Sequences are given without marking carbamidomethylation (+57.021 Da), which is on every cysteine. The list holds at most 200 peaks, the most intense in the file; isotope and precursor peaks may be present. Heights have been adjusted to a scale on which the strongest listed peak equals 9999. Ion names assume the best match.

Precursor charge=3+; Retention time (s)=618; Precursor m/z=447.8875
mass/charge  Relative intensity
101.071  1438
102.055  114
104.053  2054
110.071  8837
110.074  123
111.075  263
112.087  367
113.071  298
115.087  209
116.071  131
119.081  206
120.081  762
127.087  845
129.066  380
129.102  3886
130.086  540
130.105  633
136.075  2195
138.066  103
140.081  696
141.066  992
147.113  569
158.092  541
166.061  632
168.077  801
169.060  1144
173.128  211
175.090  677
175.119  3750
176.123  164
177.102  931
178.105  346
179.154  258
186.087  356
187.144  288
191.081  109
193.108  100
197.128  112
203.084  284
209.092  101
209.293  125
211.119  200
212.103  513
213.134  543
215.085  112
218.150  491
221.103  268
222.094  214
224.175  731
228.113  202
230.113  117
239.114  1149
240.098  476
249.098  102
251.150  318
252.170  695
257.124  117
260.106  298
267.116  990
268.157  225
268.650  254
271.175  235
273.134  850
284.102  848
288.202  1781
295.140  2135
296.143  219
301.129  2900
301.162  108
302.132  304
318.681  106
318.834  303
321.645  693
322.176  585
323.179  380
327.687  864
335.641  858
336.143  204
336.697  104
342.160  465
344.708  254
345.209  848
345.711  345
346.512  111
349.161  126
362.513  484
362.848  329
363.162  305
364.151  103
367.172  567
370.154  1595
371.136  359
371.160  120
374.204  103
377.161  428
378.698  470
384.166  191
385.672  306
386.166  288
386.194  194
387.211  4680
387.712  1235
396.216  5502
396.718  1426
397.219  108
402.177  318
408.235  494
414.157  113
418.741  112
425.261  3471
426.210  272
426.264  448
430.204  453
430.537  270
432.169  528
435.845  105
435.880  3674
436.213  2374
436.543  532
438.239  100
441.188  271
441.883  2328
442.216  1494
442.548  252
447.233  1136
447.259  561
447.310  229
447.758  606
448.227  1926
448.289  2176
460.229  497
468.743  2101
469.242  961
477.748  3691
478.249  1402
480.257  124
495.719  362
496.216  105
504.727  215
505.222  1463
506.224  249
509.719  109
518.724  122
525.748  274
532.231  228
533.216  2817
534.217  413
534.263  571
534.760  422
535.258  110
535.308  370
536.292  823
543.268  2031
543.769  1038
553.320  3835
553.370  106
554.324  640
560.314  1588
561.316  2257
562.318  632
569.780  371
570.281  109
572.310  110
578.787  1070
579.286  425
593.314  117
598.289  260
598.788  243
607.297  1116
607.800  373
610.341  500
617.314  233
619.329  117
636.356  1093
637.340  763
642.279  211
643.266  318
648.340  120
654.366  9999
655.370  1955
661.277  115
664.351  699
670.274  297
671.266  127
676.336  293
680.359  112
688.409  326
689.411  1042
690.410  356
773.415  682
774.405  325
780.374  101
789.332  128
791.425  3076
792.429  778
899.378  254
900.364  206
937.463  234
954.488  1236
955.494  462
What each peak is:
175.119	y1 +R
288.202	y2 +L
425.261	y3 +H
213.134	y3^2+
553.320	y4 +Q
654.366	y5 +T
327.687	y5^2+
791.425	y6 +H
396.216	y6^2+
954.488	y7 +Y
477.748	y7^2+
543.268	y8^2+ +M
362.513	y8^3+
578.787	y9^2+ +A
386.194	y9^3+
607.297	y10^2+ +G
186.087	b2 +QG
257.124	b3 +A
789.332	b7
271.175	y2-17
408.235	y3-17
535.308	y4-18
536.292	y4-17
268.650	y4-17^2+
636.356	y5-18
637.340	y5-17
318.681	y5-18^2+
773.415	y6-18
774.405	y6-17
387.211	y6-18^2+
937.463	y7-17
468.743	y7-18^2+
534.263	y8-18^2+
569.780	y9-18^2+
598.289	y10-18^2+
168.077	b2-18
169.060	b2-17
239.114	b3-18
240.098	b3-17
370.154	b4-18
371.136	b4-17
533.216	b5-18
670.274	b6-18
671.266	b6-17
335.641	b6-18^2+
386.166	b7-18^2+
899.378	b8-18
900.364	b8-17
518.724	b9-18^2+
101.071	a1
158.092	a2
441.883	p-18^3+
129.066	internal GA
175.090	internal AM-28
203.084	internal AM
212.103	internal TQ-18
230.113	internal TQ
251.150	internal HL
260.106	internal GAM
273.134	internal YH-28
301.129	internal YH
349.161	internal HTQ-18
367.172	internal HTQ
384.166	internal YHT-18
402.177	internal YHT
432.169	internal MYH
480.257	internal TQHL
104.053	imm. M
110.071	imm. H
112.087	imm. R-17
136.075	imm. Y
111.075	imm. H iso1
176.123	y1 iso1
302.132	internal YH iso1
336.143	b6-18^2+ iso1
362.848	y8^3+ iso1
371.160	b4-18 iso1
387.712	y6-18^2+ iso1
396.718	y6^2+ iso1
397.219	y6^2+ iso2
426.264	y3 iso1
442.216	p-18^3+ iso1
442.548	p-18^3+ iso2
469.242	y7-18^2+ iso1
478.249	y7^2+ iso1
534.217	b5-18 iso1
534.760	y8-18^2+ iso1
535.258	y8-18^2+ iso2
543.769	y8^2+ iso1
554.324	y4 iso1
570.281	y9-18^2+ iso1
579.286	y9^2+ iso1
598.788	y10-18^2+ iso1
607.800	y10^2+ iso1
655.370	y5 iso1
792.429	y6 iso1
955.494	y7 iso1
Potential peptides:
1. QGAMYHTQHLR (high, 99%)
Calculated monoisotopic mass: 1340.6408 Da; Mass error: -0.1 ppm; Intensity explained: 67%; Bonds covered: 10 of 10; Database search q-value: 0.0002; Species: Homo sapiens; Measured neutral mass: 1340.641 Da; Order not fixed by the main ion series: none

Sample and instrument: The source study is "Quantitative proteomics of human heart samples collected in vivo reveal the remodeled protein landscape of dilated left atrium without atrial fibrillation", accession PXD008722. Derived from Homo sapiens. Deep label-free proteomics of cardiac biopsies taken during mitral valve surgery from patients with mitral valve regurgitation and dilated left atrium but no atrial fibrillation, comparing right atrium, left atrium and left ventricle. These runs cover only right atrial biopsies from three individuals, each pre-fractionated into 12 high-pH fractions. Experimental condition: material: right atrium biopsy; clinical group: mitral valve regurgitation; fraction: 8. enzyme=trypsin. Which instrument and fragmentation? Q Exactive and HCD.